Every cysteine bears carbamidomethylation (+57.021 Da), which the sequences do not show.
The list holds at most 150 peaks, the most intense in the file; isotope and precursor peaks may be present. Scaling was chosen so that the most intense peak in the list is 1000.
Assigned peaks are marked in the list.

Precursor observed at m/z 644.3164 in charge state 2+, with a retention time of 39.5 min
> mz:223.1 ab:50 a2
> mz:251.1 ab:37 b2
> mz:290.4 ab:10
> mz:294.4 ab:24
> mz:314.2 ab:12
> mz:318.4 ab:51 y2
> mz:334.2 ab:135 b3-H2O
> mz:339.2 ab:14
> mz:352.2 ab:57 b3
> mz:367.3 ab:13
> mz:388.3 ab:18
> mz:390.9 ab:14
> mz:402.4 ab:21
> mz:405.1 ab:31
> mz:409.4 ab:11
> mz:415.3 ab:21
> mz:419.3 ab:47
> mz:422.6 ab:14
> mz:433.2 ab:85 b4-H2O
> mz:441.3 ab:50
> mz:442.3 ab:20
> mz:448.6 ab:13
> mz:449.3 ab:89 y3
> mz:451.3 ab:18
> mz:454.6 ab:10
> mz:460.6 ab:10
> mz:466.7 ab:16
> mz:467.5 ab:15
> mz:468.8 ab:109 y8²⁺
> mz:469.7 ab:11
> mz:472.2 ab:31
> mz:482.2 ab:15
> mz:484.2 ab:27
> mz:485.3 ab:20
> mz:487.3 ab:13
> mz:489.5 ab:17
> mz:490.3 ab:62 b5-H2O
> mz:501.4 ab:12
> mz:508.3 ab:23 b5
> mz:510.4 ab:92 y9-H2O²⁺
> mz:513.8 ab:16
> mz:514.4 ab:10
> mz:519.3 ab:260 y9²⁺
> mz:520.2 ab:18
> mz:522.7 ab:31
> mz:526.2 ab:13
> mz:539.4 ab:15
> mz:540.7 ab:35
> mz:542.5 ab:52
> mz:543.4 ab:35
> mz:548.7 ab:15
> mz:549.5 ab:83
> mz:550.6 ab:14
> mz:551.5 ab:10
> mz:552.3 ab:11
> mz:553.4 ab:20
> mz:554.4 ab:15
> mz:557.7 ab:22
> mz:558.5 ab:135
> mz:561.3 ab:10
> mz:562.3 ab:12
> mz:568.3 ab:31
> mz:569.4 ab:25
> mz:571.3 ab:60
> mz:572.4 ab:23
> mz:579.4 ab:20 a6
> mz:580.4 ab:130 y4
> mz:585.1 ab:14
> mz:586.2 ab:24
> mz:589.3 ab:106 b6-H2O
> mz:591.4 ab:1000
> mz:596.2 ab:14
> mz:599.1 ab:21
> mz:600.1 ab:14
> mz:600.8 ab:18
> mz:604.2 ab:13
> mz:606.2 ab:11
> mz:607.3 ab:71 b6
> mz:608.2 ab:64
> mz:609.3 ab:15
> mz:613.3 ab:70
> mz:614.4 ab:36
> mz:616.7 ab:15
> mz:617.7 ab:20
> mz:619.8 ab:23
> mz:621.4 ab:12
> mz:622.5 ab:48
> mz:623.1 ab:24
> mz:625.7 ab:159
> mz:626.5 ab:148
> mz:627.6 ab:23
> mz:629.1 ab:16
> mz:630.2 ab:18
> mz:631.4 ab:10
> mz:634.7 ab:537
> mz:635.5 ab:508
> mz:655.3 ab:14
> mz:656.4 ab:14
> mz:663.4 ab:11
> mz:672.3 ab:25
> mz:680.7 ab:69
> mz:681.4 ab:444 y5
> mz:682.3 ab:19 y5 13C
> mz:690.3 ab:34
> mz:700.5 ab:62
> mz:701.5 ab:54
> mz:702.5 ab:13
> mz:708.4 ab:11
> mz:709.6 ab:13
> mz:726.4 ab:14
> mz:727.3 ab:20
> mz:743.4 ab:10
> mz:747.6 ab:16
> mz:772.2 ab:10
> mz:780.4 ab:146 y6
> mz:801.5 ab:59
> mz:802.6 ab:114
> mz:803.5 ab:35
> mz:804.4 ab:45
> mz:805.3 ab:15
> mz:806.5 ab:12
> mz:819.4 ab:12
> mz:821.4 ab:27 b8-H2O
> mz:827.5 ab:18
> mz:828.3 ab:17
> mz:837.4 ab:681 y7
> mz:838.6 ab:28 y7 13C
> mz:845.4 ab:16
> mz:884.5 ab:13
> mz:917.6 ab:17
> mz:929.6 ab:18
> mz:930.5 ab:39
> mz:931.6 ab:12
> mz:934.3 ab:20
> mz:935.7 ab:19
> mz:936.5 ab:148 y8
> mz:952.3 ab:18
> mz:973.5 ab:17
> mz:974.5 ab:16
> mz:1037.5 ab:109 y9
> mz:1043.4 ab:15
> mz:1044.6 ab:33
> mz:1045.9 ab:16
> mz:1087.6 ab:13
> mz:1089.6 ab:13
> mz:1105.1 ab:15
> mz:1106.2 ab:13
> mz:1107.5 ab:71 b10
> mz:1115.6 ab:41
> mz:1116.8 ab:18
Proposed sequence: SYTVGVTMMHR[+6.0201], 0.99
Elemental formula: C48[13C]6H88N16O16S2
Calculated mass: 1286.6207 Da
Mass error: -1.9 ppm
Protein: Serpin H1 (Serpinh1, P19324)
Location: 228-238
Protein's organism: Mus musculus

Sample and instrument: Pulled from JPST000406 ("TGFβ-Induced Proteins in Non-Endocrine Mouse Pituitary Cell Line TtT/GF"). The origin of the sample is Mus musculus. Recorded for this sample: strain: TtT/GF; material: cultured cells; silac mix: vehicle (light) and TGFβ (heavy); fraction: fraction 24. Protein digestion was performed with trypsin. Measurements were performed with LTQ Orbitrap as the instrument. Fragment tolerance: 0.5 m/z.